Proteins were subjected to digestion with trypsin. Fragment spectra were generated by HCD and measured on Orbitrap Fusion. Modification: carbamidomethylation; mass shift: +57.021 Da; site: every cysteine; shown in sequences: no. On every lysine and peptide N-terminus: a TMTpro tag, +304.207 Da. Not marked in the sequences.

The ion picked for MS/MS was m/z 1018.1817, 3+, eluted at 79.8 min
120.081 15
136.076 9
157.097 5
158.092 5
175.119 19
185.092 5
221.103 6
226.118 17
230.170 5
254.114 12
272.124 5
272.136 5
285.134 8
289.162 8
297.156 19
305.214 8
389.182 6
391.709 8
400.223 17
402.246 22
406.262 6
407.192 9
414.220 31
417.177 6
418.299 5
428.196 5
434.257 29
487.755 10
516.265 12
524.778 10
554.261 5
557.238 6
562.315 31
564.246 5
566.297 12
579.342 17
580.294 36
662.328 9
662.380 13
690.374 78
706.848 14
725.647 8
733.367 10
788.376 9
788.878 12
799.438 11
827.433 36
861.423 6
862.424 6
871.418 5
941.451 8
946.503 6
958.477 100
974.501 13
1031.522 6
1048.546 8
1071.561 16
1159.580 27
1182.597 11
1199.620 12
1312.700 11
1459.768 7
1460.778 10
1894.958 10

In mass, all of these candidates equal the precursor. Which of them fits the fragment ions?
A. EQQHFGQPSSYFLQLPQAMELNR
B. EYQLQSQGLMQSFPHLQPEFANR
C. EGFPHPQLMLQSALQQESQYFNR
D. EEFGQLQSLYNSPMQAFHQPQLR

A, that is, EQQHFGQPSSYFLQLPQAMELNR. In terms of matched b and y ions, the counts are 22 for A, 7 for B, 4 for C and 2 for D.

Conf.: 99%
Explained peaks: 120.081 = immonium F | 136.076 = immonium Y | 157.097 = int(PS-CO) | 158.092 = y1-NH3 | 175.119 = y1 | 185.092 = int(PS) | 226.118 = int(QP) | 254.114 = int(PSS-H2O) | 272.124 = int(PSS) | 272.136 = y2-NH3 | 285.134 = int(HF) | 289.162 = y2 | 297.156 = int(PQA) | 305.214 = cleaved tag | 402.246 = y3 | 406.262 = a1 | 414.220 = b4 2+ | 428.196 = int(PQAM) | 434.257 = b1 | 487.755 = b5 2+ | 516.265 = b6 2+ | 557.238 = int(PQAME) | 562.315 = b2 | 580.294 = b7 2+ | 662.328 = y5 | 662.380 = a3 | 690.374 = b3 | 706.848 = b10-H2O 2+ | 733.367 = y6 | 788.376 = b11-H2O 2+ | 788.878 = b11-NH3 2+ | 799.438 = a4 | 827.433 = b4 | 861.423 = y7 | 862.424 = y7 isotope | 941.451 = y8-NH3 | 946.503 = a5 | 958.477 = y8 | 974.501 = b5 | 1031.522 = b6 | 1071.561 = y9 | 1159.580 = b7 | 1182.597 = y10-NH3 | 1199.620 = y10 | 1312.700 = y11 | 1459.768 = y12 | 1460.778 = y12 isotope